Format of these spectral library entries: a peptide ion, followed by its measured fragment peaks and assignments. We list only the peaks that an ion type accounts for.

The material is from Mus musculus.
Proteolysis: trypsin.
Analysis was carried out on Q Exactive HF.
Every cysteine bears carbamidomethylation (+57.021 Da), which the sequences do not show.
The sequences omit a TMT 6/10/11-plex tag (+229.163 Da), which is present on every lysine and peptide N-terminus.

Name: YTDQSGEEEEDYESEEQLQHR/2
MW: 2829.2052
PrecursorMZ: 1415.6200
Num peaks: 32
110.072 20 imm(H)
136.076 4 imm(Y)
158.093 10 y1-NH3+
175.119 65 y1+
230.171 92 tag ion
295.152 8 y2-NH3+
312.178 10 y2+
365.239 28 a1+
393.234 35 b1+
440.237 9 y3+
466.287 7 a2+
494.283 13 b2+
553.323 9 y4+
591.301 4 b3-H2O+
609.310 100 b3+
681.381 17 y5+
709.374 8 a4+
737.369 19 b4+
796.405 7 a5+
810.424 14 y6+
824.401 12 b5+
881.423 8 b6+
982.471 9 a7+
1010.467 17 b7+
1026.499 17 y8+
1139.510 8 b8+
1155.542 4 y9+
1268.552 6 b9+
1318.605 31 y10+
1433.634 5 y11+
1512.624 9 b11+
1562.681 5 y12+
Confidence: 0.99

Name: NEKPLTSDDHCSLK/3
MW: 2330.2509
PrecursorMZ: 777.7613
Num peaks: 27
110.072 37 imm(H)
230.171 100 tag ion
253.094 19 int(DH)
298.098 7 int(HC)
344.213 16 b1+
376.276 49 y1+
415.761 15 b3++
437.244 5 y5++
445.262 11 a2+
473.256 25 b2+
489.360 18 y2+
520.828 13 b5++
571.353 10 b6++
576.393 46 y3+
672.385 27 b8++
729.898 45 b9++
736.424 49 y4+
798.429 14 b10++
802.520 10 a3+
830.517 18 b3+
873.484 29 y5+
988.511 10 y6+
1190.566 6 y8+
1343.757 6 b8+
1458.791 10 b9+
1501.741 8 y11+
1502.748 8 y11+ 13C
Confidence: 0.99

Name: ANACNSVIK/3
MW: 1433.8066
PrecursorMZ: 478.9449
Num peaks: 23
133.043 22 imm(C(cam))
184.072 9 int(NS-H2O)
202.083 4 int(NS)
230.171 36 tag ion
273.213 7 a1+
275.081 2 int(CN)
301.208 21 b1+
359.250 2 y1-NH3+
376.276 75 y1+
387.256 8 a2+
415.251 79 b2+
458.293 31 a3+
486.288 57 b3+
489.361 100 y2+
588.430 14 y3+
618.324 20 a4+
646.319 27 b4+
675.462 5 y4+
732.368 5 a5+
760.362 16 b5+
819.400 6 a6+
829.384 12 b6-H2O+
847.395 7 b6+
Confidence: 0.99

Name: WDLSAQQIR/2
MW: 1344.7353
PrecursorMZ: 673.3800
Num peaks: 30
101.072 18 imm(Q)
112.087 5 imm(R-NH3)
158.093 18 y1-NH3+
159.077 6 int(SA)
159.092 5 imm(W)
175.119 45 y1+
200.103 8 int(AQ)
201.124 4 int(LS)
229.119 4 int(DL)
230.171 100 tag ion
257.125 9 int(QQ)
271.177 8 y2-NH3+
287.135 5 int(SAQ)
288.204 7 y2+
328.162 4 int(AQQ)
388.256 8 a1+
416.250 10 b1+
531.277 47 b2+
615.360 4 y5+
644.361 18 b3+
702.390 11 y6+
713.383 14 b4-H2O+
731.395 30 b4+
774.436 6 a5+
784.420 6 b5-H2O+
802.431 20 b5+
815.476 46 y7+
902.489 6 a6+
930.497 31 b6+
1058.552 6 b7+
Confidence: 0.99